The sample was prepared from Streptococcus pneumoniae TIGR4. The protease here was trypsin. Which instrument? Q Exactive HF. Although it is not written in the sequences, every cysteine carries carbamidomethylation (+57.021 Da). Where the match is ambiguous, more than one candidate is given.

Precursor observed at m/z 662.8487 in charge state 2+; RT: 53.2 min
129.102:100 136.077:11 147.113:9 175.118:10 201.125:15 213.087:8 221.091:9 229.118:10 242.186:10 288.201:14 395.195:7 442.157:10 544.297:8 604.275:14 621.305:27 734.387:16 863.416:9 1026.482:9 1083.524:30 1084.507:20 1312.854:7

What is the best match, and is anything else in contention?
{"LKGYEIPEYGR": "99%"}

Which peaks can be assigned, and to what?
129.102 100 none
136.077 11 Imm-Y
147.113 9 none
175.118 10 y1
201.125 15 none
213.087 8 none
221.091 9 none
229.118 10 none
242.186 10 b2
288.201 14 none
395.195 7 none
442.157 10 none
544.297 8 none
604.275 14 y5-NH3
621.305 27 y5
734.387 16 y6
863.416 9 y7
1026.482 9 y8
1083.524 30 y9
1084.507 20 none
1312.854 7 none